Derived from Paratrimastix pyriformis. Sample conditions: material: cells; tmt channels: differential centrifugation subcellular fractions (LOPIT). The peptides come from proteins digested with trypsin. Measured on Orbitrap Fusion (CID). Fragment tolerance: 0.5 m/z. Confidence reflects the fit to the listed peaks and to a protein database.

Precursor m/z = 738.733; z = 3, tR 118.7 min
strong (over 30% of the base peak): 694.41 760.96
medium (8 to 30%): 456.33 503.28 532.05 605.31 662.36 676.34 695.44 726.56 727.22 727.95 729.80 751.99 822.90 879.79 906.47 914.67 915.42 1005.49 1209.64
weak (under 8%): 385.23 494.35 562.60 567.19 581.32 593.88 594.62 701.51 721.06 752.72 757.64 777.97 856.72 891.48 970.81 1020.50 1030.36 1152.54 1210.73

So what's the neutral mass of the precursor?
2213.177 Da, calculated as (m/z − 1.00728) × 3.

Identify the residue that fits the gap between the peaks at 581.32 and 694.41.
Peak-to-peak difference 113.09; matches leucine or isoleucine (L/I), residue mass 113.08.

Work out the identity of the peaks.
891.48 -> y7, 1152.54 -> y9, 760.96 -> y13^2, 581.32 -> b3, 694.41 -> b4, 532.05 -> b8^2, 727.95 -> b11^2, 906.47 -> b14^2, 1020.50 -> b16^2, 385.23 -> y3-18, 751.99 -> y13-18^2, 676.34 -> b4-18, 503.28 -> y8^2 or b7^2, 605.31 -> y10^2 or b9^2, 1005.49 -> y8 or b7, 1209.64 -> b9 or y10, 695.44 -> b4 iso1

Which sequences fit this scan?
[+229.1629]-IHTIPTIGFNMEEVEVR 0.99

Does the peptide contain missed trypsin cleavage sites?
No missed sites.

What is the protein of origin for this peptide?
ADP-ribosylation factor 1 (PAPYR_8108, A0ABQ8UBF6), residues 77 to 93.